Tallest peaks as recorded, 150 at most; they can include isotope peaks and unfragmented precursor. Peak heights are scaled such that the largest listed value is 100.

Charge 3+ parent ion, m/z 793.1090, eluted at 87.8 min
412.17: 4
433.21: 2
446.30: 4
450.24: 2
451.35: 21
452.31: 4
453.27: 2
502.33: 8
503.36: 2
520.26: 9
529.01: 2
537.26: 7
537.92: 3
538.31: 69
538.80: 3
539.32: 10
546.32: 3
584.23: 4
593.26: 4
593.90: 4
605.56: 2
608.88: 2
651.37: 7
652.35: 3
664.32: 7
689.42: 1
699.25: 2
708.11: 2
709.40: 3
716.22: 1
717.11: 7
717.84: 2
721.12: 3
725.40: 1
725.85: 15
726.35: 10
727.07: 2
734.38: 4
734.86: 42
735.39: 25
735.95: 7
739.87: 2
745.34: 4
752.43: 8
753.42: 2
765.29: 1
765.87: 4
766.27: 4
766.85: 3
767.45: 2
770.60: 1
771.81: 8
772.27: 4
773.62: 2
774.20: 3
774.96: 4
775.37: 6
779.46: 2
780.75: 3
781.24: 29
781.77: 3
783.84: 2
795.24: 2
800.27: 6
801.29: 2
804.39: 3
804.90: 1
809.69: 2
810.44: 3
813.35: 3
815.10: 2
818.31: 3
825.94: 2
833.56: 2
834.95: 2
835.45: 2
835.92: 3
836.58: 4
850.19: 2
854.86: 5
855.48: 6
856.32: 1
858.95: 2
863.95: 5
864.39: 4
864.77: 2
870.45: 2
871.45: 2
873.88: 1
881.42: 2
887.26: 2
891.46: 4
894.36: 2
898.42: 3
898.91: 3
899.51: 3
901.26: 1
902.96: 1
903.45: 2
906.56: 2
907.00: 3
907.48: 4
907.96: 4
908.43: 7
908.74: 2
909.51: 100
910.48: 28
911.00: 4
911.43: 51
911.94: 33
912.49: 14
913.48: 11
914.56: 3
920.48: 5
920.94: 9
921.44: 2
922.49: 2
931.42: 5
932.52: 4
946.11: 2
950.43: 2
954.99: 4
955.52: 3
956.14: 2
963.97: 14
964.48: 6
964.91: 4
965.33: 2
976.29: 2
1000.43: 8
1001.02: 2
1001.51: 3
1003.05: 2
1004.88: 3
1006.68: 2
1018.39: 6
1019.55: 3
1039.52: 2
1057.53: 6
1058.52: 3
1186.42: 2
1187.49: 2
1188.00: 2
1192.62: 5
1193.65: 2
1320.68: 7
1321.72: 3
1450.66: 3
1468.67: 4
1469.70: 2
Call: [TMTpro]-QIYTVPWQGTM[Oxidation]TLSK[TMTpro]
Confidence: very strong, 99%
Mods: a TMTpro tag on the N-terminus, oxidation on M11 and a TMTpro tag on K15 | Chemical formula: C96[13C]14H175N21[15N]4O30S | Share of listed intensity explained: 49% | Observed mass: 2376.305 Da | Stretches of unproven order: P6-W7
Peak annotations:
mz,ion
433.21,b1
451.35,y1
452.31,y1 iso1
520.26,y2-18 or y7-18(2+)
538.31,y2
546.32,b2
593.26,y8(2+)
651.37,y3
652.35,y3 iso1
709.40,b3
725.85,y10-18(2+)
734.86,y10(2+)
752.43,y4
753.42,y4 iso1
810.44,b4
834.95,y12(2+)
891.46,b5-18
899.51,y5
909.51,b5
910.48,b5 iso1
911.43,b13-18(2+)
920.94,b13(2+)
963.97,b14(2+) or y14-18(2+)
1000.43,y6
1057.53,y7
1058.52,y7 iso1
1192.62,b7
1193.65,b7 iso1
1320.68,b8
1321.72,b8 iso1
1468.67,y10
1469.70,y10 iso1

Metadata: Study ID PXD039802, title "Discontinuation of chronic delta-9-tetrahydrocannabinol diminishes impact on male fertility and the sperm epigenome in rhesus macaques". The specimen is from Macaca mulatta. The sample: run type: fraction series; material: seminal fluid; mixed conditions: pre-THC, moderate THC, heavy THC and post-discontinuation samples plus pooled reference. The protease used was trypsin. For these measurements the instrument was Orbitrap Fusion. Fragment tolerance: 0.5 m/z.